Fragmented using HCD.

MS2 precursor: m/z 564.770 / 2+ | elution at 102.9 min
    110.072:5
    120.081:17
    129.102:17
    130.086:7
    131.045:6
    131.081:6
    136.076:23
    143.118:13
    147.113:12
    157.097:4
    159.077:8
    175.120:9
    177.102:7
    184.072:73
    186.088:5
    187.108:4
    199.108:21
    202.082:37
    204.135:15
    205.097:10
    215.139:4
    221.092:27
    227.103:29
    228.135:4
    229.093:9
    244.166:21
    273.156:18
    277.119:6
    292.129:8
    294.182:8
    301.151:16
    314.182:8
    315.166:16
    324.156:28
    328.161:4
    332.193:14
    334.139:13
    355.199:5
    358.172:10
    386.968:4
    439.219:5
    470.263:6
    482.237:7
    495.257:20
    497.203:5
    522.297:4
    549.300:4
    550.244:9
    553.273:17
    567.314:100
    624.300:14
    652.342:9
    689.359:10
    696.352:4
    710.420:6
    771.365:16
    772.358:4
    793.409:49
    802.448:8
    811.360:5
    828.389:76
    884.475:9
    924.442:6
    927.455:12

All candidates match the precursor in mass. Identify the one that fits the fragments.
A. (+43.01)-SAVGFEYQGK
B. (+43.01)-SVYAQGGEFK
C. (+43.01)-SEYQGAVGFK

Answer: A ((+43.01)-SAVGFEYQGK).

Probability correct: 99%
Explained peaks: y1 +K (147.113), y2 +G (204.135), y3 +Q (332.193), y4 +Y (495.257), y5 +E (624.300), y6 +F (771.365), y7 +G (828.389), y8 +V (927.455), b1 +(+43.01)-S (131.045), b2 +A (202.082), b3 +V (301.151), b4 +G (358.172), y1-H2O (129.102), y1-NH3 (130.086), y2-NH3 (187.108), y3-H2O (314.182), y3-NH3 (315.166), y7-NH3 (811.360), b2-H2O (184.072), a3 (273.156), int. VG (157.097), int. GF-CO (177.102), int. QG (186.088), int. GF (205.097), int. AVG (228.135), int. FE (277.119), int. YQ (292.129), int. GFE (334.139), int. GFEY (497.203), immonium F (120.081), immonium Y (136.076)